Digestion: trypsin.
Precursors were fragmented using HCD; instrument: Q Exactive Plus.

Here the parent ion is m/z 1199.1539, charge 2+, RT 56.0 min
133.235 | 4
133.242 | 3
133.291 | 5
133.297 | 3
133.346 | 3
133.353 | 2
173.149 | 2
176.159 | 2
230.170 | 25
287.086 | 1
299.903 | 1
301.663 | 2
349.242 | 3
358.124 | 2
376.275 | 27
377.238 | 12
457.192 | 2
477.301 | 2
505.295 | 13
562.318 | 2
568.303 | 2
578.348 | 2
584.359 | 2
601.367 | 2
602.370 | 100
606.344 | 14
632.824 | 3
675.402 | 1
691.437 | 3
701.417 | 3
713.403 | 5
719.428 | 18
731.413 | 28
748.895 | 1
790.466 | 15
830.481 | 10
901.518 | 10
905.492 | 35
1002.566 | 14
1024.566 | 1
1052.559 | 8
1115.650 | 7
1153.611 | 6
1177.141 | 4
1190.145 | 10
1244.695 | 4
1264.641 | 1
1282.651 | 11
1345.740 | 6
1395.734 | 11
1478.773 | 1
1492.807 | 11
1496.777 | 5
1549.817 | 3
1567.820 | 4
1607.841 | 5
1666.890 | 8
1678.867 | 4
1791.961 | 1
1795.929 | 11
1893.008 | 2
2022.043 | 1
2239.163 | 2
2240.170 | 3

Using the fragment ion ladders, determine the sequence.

The precursor at m/z 1199.1539 with charge 2+ has a neutral mass of 2396.293 Da.

y ladder, read from the C-terminal end, beginning with water plus a proton (19.018):
y1 376.275: +357.257 = K(+229.16)
y3 602.370: +226.095 = a gap (could be E + P, in either order)
y4 731.413: +129.043 = E
y5 830.481: +99.068 = V
y6 901.518: +71.037 = A
y7 1002.566: +101.048 = T
y8 1115.650: +113.084 = L/I
y9 1244.695: +129.045 = E
y10 1345.740: +101.045 = T
y11 1492.807: +147.067 = F
y12 1607.841: +115.034 = D
y13 1678.867: +71.026 = A
y14 1791.961: +113.094 = L/I
From the end of the y ladder to the whole peptide (MH+): 605.34 = an unassigned stretch

b ladder as read from the N-terminus, with a proton (1.007) as the base:
b1 377.238: +376.231 = F with the terminal +229.16
b2 505.295: +128.057 = Q
b3 606.344: +101.049 = T
b4 719.428: +113.084 = L/I
b5 790.466: +71.038 = A
b6 905.492: +115.026 = D
b7 1052.559: +147.067 = F
b8 1153.611: +101.052 = T
b9 1282.651: +129.040 = E
b10 1395.734: +113.083 = L/I
b11 1496.777: +101.043 = T
b12 1567.820: +71.043 = A
b13 1666.890: +99.070 = V
b14 1795.929: +129.039 = E
Going from the last b ion to the whole peptide (MH+ minus water): 583.36 = an unassigned stretch

The steps fix (tmt)-FQTLADFTELTAVE[226.095 Da]K(tmt), where a mass stands for residues that they leave open. I and L are not distinguished.

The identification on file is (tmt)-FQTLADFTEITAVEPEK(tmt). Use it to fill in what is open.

Gap 226.095 -> PE (226.095)
Total: 2396.288 Da calculated, 2396.293 Da from the precursor.

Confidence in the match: almost certain
Assignments: 230.170 cleaved tag, 349.242 a1, 376.275 y1, 377.238 b1, 477.301 a2, 505.295 b2, 578.348 a3, 584.359 y3-H2O, 602.370 y3, 606.344 b3, 691.437 a4, 701.417 b4-H2O, 713.403 y4-H2O, 719.428 b4, 731.413 y4, 790.466 b5, 830.481 y5, 901.518 y6, 905.492 b6, 1002.566 y7, 1024.566 a7, 1052.559 b7, 1115.650 y8, 1153.611 b8, 1190.145 parent-H2O++, 1244.695 y9, 1264.641 b9-H2O, 1282.651 b9, 1345.740 y10, 1395.734 b10, 1478.773 b11-H2O, 1492.807 y11, 1496.777 b11, 1549.817 b12-H2O, 1567.820 b12, 1607.841 y12, 1666.890 b13, 1678.867 y13, 1791.961 y14, 1795.929 b14